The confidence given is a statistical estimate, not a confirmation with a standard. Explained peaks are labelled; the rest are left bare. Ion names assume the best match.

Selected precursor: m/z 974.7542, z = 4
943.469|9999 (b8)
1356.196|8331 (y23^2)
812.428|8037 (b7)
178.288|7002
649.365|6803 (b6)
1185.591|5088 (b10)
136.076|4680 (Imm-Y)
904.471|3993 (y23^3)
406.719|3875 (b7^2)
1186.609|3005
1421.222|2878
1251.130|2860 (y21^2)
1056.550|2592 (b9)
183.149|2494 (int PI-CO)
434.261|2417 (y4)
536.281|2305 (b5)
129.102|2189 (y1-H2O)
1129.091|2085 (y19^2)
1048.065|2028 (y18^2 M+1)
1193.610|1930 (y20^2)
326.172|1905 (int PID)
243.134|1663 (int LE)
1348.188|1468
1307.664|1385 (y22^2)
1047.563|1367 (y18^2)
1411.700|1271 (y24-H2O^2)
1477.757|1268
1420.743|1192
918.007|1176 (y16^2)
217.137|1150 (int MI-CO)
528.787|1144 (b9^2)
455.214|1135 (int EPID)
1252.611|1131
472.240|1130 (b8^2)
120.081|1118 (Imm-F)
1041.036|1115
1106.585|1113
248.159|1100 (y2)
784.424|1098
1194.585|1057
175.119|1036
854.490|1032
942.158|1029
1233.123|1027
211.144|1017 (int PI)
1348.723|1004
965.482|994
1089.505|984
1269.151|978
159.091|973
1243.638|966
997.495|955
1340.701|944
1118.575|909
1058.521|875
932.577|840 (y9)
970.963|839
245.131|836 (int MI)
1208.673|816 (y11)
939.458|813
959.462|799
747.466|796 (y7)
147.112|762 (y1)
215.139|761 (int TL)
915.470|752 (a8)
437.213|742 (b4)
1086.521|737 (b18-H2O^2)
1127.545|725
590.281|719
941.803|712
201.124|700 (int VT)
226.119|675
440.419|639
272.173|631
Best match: HGLEVIYMIEPIDEYC(+57.02)VQQLKEFEGKTLVSVTK - 99%
Precursor error: +2.3 ppm
Intensity explained: 69%
Protein match: Heat shock protein HSP 90-alpha (Hsp90aa1, P07901)
Residues: 515-547
Taxon: Mus musculus
Residues the ladder does not order: H1-E4, C16-V17, Q18-E22, F23-E24, G25-K26, T27-V29, S30-V31

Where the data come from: Organism(s): Mus musculus. Recorded for this sample: material: chromatoid body from testis; genotype: Smg6 germ-cell conditional knockout (Ngn3-Cre); extract: DDX4 immunoprecipitation (chromatoid body isolation). Digestion of the proteins employed trypsin. Instrument = LTQ Orbitrap Elite; fragmentation = HCD.